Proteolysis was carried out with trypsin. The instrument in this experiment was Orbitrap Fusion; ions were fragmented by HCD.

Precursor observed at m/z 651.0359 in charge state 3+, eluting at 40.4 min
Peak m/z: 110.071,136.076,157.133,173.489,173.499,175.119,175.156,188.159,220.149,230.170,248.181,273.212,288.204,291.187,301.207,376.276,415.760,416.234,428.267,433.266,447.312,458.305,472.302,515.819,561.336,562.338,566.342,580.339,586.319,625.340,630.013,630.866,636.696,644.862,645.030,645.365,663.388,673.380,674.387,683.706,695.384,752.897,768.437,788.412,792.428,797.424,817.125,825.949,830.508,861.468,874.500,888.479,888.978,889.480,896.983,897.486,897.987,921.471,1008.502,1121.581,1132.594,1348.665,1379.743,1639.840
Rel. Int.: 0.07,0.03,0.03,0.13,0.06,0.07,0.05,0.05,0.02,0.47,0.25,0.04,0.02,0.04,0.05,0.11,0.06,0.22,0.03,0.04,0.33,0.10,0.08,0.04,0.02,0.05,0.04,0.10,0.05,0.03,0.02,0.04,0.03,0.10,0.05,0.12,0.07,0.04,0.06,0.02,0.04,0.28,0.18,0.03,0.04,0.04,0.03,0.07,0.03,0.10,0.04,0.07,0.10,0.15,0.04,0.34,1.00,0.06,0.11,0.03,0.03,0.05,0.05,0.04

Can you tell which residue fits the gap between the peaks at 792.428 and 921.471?
Peak-to-peak difference 129.043; matches glutamate (E), residue mass 129.043.

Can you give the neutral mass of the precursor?
1950.086 Da, from (m/z − 1.00728) × 3.

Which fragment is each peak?
230.170 (intact tag), 273.212 (a1), 301.207 (b1), 376.276 (y1), 415.760 (b4^2), 416.234 (b2), 447.312 (y2), 472.302 (b5^2), 515.819 (b6^2), 562.338 (y3), 580.339 (b7^2), 644.862 (b8^2), 645.030 (parent-18^3), 645.365 (parent-17^3), 663.388 (y4), 695.384 (b9^2), 752.897 (b10^2), 768.437 (y10^2), 788.412 (b11^2), 792.428 (y5), 825.949 (y11^2), 830.508 (b4), 921.471 (y6), 1008.502 (y7), 1121.581 (y8)

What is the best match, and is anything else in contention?
[+229.1629]-ADGK[+229.1629]ISEETDAK[+229.1629]
Conf.: 99%

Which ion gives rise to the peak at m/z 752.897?
Identity of m/z 752.897: b10^2 - the first 10 residues (ADGKISEETD), charge 2+.